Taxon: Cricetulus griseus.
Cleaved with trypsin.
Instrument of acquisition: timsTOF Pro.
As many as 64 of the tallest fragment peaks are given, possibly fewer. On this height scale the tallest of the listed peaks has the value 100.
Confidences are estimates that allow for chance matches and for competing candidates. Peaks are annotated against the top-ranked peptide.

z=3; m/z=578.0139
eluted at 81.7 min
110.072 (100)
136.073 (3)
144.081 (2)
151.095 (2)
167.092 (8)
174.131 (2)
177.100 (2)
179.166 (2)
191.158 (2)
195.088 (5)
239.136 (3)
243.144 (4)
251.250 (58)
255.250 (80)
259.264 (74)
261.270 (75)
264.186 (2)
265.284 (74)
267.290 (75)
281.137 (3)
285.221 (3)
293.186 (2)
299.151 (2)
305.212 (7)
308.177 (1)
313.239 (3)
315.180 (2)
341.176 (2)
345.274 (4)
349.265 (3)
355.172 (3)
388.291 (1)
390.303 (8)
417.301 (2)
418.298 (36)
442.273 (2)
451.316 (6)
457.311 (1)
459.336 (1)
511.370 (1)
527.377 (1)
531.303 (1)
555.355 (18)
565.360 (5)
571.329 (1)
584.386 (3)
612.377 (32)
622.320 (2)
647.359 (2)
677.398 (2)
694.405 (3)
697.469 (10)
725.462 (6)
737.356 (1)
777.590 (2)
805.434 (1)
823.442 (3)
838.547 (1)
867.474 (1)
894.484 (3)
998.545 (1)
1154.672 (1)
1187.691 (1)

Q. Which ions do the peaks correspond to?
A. 451.316 y(1) +K(+304.21); 565.360 y(2) +N; 694.405 y(3) +E; 823.442 y(4) +E; 894.484 y(5) +A; 418.298 b(1) +(+304.21)-I; 555.355 b(2) +H; 612.377 b(3) +G; 725.462 b(4) +I; 838.547 b(5) +I; 805.434 y(4)-H2O; 390.303 a(1); 584.386 a(3); 697.469 a(4); 110.072 Imm-H; 305.212 intact tag

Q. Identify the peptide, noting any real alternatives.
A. (+304.21)-IHGIIAEENK(+304.21)
Chance of being right: 99%
Lower-ranked matches: none in contention